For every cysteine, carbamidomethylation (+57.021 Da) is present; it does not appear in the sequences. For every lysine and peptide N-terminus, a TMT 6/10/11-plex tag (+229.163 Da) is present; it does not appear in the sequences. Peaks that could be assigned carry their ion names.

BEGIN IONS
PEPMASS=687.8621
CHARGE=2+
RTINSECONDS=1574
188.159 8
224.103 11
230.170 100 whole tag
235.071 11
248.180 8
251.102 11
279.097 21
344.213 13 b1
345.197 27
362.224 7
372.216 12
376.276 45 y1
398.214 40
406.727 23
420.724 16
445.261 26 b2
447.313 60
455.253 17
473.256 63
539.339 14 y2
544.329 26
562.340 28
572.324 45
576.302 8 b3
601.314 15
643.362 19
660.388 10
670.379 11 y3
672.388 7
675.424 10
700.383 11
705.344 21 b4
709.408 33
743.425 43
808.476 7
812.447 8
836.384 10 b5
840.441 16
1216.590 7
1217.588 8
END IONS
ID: NTMEMYK (very strong)
Formula: C54[13C]8H101N11[15N]2O17S2; Error: +0.6 ppm; Explained intensity: 28%; Bond coverage: 6 of 6; Protein match: Catenin alpha 3 (Ctnna3, A0A0G2JX81); Residues: 496-502; Organism: Rattus norvegicus; Neutral mass: 1373.710 Da

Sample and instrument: In terms of species, the sample is from Rattus norvegicus. Sample conditions: material: whole brain. The protease here was trypsin. Fragmentation was carried out by HCD, with Orbitrap Fusion as the instrument.